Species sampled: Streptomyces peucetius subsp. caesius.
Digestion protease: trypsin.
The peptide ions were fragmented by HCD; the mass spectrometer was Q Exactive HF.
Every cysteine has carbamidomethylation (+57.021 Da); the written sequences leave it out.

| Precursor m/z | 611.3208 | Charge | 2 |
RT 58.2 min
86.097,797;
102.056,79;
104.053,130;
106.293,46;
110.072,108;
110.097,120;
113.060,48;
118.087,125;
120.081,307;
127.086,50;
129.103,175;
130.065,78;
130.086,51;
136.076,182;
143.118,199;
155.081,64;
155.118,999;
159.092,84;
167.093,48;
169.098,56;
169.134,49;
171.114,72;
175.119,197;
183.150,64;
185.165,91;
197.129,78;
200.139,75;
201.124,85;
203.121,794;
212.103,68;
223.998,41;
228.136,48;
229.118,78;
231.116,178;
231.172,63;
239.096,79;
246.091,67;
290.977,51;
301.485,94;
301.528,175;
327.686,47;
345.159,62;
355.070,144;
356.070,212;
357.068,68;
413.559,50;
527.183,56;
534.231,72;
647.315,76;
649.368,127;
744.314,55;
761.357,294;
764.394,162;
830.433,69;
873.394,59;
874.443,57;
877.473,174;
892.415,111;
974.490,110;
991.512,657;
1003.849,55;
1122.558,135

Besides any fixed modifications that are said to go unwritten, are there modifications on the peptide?
None.

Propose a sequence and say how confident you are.
VMNLDRFDLV
Confidence: firm
Lower-ranked matches: none found

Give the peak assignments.
86.097: Imm-L/I
203.121: a2
991.512: y8
120.081: Imm-F
231.116: b2
877.473: y7
764.394: y6
1122.558: y9
104.053: Imm-M
649.368: y5
118.087: y1
974.490: y8-NH3
201.124: internal LD-CO
229.118: internal LD
200.139: internal NL-CO
534.231: internal DRFD
246.091: internal MN
231.172: y2
345.159: b3
228.136: internal NL

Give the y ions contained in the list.
y1, y2, y5, y6, y7, y8 and y9.

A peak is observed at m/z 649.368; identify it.
Assignment for m/z 649.368: y5, i.e. the last 5 residues (RFDLV), charge 1+.

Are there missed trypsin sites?
1 missed, following R6.

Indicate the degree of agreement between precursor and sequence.
We calculate m/z 611.3184, so the error is +3.8 ppm.